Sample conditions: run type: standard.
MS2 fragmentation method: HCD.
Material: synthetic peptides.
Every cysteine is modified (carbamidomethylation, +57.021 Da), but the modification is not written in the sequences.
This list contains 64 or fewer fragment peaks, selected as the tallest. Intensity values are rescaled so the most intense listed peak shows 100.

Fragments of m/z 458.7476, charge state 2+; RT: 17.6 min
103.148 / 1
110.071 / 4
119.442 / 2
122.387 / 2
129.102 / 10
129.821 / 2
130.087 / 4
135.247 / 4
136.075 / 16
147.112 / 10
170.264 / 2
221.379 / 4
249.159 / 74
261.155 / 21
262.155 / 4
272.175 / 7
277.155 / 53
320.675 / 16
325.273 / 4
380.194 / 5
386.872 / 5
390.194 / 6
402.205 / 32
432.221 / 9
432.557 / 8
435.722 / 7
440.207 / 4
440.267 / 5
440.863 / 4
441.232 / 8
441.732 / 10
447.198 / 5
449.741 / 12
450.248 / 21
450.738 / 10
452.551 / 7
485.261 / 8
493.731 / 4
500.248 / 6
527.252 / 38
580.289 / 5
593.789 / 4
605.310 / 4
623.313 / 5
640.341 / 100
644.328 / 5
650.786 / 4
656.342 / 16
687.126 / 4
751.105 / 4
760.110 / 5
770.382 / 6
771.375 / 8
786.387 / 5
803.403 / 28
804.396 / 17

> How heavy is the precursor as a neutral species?
Using (m/z − 1.00728) × 2, the mass is 915.481 Da.

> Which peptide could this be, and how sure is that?
LYLHENK (prob. 99%)

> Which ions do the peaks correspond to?
640.341 -> y5, 249.159 -> a2, 277.155 -> b2, 527.252 -> y4, 402.205 -> y6^2+, 803.403 -> y6, 261.155 -> y2, 320.675 -> y5^2+, 136.075 -> immonium Y, 656.342 -> b5, 449.741 -> precursor-18^2+, 147.112 -> y1, 129.102 -> y1-18, 390.194 -> y3, 770.382 -> b6, 623.313 -> y5-17, 380.194 -> internal LHE, 110.071 -> immonium H, 130.087 -> y1-17

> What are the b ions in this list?
b2, b5 and b6.